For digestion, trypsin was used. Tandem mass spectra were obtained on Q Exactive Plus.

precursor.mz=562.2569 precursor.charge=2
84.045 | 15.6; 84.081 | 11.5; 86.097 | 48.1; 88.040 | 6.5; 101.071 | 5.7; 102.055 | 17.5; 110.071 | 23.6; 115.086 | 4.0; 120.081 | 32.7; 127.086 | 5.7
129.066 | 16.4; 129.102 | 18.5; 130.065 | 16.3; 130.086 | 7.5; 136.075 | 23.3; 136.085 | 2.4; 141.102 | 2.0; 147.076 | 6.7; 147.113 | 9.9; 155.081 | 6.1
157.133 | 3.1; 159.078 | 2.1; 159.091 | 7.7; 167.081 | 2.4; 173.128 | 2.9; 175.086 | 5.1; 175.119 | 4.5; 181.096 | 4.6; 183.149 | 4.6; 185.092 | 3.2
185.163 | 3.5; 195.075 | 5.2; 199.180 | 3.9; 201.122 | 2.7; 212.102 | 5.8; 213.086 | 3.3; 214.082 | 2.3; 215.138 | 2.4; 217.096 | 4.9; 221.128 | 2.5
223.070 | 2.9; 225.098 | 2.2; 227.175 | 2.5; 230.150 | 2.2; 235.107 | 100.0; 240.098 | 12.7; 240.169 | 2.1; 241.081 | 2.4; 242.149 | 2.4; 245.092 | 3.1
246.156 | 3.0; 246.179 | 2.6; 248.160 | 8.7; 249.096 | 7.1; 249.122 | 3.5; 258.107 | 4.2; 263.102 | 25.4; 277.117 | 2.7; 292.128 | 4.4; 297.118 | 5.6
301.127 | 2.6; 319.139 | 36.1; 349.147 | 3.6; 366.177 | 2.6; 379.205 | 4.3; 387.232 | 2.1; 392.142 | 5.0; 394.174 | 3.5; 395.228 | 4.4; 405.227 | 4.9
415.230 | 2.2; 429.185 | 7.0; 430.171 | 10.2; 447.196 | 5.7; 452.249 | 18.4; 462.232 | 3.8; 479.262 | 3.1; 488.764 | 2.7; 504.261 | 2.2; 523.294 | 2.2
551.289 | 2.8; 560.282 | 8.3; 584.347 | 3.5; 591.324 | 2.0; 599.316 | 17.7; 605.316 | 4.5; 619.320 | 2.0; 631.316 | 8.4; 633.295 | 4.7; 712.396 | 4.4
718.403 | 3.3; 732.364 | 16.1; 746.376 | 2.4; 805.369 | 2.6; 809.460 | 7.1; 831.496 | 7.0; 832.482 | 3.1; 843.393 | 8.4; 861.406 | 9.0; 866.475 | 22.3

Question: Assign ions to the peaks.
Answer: 84.045 -> immonium E-H2O; 86.097 -> immonium L/I; 88.040 -> a1; 101.071 -> immonium Q; 102.055 -> immonium E; 110.071 -> immonium H; 120.081 -> immonium F; 136.075 -> immonium Y; 235.107 -> a2; 242.149 -> internal IQ; 245.092 -> b2-H2O; 249.122 -> internal FE-CO; 263.102 -> b2; 277.117 -> internal FE; 301.127 -> y2-H2O; 319.139 -> y2; 379.205 -> internal IQH; 392.142 -> b3; 429.185 -> y3-H2O; 430.171 -> y3-NH3; 447.196 -> y3; 560.282 -> y4; 631.316 -> y5; 732.364 -> y6; 805.369 -> b7; 843.393 -> y7-H2O; 861.406 -> y7

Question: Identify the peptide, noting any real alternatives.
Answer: DFETAIQHY
Confidence: near certain, 99%

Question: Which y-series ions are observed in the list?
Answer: y2, y3, y4, y5, y6 and y7.

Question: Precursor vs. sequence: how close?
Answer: The error is +0.9 ppm, given a calculated m/z of 562.2564.

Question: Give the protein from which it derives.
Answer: Hsp70-Hsp90 organizing protein 1 (HOP1, Q9LNB6), residues 259 to 267; it is shared, with other genes numbering 4.